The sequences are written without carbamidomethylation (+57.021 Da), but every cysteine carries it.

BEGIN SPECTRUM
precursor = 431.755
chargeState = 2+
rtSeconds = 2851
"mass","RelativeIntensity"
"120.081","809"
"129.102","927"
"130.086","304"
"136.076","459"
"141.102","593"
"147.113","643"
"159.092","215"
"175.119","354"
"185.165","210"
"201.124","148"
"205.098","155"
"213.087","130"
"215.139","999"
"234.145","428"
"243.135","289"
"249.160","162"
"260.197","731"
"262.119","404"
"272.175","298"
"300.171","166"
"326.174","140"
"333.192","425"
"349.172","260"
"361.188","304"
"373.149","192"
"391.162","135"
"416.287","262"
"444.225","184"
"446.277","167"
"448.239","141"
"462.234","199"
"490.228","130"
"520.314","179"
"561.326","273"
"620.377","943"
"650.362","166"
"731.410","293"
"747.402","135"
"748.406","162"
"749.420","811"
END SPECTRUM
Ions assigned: 147.113 (y1) | 260.197 (y2) | 416.287 (y4) | 620.377 (y6) | 749.420 (y7) | 243.135 (b2) | 129.102 (y1-H2O) | 130.086 (y1-NH3) | 731.410 (y7-H2O) | 215.139 (a2) | 205.098 (int(GF)) | 262.119 (int(GFG)) | 361.188 (int(GFGV)) | 391.162 (int(EGFG)) | 120.081 (immonium F)
Best candidate: IEGFGVLK
Confidence: 0.99
Formula: C41H67N9O11
Calculated monoisotopic mass: 861.4960 Da
Intensity explained: 58%
Bonds covered: 5 of 7
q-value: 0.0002
Organism: Oryctolagus cuniculus
Observed mass: 861.495 Da
Residues whose order the peaks leave open: G3-F4, G5-V6
Probable co-eluting peptide: IWLVDSK (2+, m/z 430.75): 234.145 (y2) | 300.171 (b2) | 349.172 (y3) | 448.239 (y4) | 561.326 (y5) | 747.402 (y6)

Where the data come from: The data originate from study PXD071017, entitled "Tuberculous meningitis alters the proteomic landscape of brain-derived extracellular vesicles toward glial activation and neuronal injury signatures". Source species: Oryctolagus cuniculus. The sample: material: brain-derived extracellular vesicles. Digestion enzyme: trypsin. What were the spectra measured on? Orbitrap Exploris 240.